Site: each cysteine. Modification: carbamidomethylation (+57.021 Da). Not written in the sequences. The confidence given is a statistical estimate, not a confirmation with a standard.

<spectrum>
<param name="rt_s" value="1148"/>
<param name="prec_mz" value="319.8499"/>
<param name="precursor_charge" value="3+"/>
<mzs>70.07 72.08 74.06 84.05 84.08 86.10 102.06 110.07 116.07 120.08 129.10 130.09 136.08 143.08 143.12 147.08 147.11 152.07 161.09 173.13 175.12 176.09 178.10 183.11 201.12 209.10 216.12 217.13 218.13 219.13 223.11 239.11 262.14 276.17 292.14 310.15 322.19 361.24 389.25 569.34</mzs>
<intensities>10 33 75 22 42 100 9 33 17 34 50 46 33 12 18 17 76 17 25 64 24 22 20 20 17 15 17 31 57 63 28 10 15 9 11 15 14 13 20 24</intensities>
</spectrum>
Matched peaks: 147.11 [y1] | 74.06 [y1++] | 361.24 [y3] | 569.34 [y5] | 129.10 [y1-H2O] | 130.09 [y1-NH3] | 276.17 [y5-H2O++] | 161.09 [a2] | 292.14 [int AHT-H2O] | 310.15 [int AHT] | 322.19 [int IAH] | 84.08 [immonium K-NH3] | 86.10 [immonium L/I] | 110.07 [immonium H]
Candidate: TSSIAHTIK (prob. 0.25) / none of these (prob. 0.75)
Neutral mass: 956.528 Da

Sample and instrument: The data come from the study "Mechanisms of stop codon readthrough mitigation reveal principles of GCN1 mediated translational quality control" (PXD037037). The study's record names Caenorhabditis elegans and Homo sapiens. Peptides were generated by digestion with trypsin. These are HCD spectra acquired on Q Exactive HF.